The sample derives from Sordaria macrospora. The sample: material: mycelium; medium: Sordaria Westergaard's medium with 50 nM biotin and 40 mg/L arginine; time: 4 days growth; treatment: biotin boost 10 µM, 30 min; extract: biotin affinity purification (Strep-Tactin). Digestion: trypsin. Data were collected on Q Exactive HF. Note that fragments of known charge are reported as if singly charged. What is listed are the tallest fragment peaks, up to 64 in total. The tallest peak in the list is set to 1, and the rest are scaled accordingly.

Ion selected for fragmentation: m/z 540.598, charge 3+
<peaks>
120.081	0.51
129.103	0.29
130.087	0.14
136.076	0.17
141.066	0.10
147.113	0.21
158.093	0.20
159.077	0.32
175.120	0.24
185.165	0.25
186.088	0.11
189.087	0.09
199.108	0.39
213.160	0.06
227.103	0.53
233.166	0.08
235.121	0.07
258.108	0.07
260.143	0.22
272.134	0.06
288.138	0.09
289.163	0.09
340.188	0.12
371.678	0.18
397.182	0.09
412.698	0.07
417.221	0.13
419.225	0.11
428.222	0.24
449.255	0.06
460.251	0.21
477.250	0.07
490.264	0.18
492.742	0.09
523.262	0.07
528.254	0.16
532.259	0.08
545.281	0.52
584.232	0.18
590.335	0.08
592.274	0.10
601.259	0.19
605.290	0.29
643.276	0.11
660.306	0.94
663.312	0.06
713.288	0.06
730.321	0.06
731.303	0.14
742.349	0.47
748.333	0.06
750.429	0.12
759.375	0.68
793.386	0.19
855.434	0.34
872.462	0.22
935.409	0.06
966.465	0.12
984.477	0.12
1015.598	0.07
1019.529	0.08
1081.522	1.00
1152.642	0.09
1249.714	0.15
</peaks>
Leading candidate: NAGTAE(+57.02)FLVDQQNR
Certainty: 0.75
Assignments:
y1	175.120
y2	289.163
y3	417.221
y4	545.281
y5	660.306
y6	759.375
y7	872.462
y8	1019.529
b2	186.088
b6	601.259
b7	748.333
y2-NH3	272.134
y4-NH3	528.254
y5-NH3	643.276
y6-NH3	742.349
y6-NH3++	371.678
y7-NH3	855.434
y7-NH3++	428.222
b5-H2O	397.182
b6-NH3	584.232
b7-H2O	730.321
b7-NH3	731.303
a2	158.093
int. GT-H2O	141.066
int. GT	159.077
int. LV-CO	185.165
int. LV	213.160
int. AE(+57.02)	258.108
Imm-F	120.081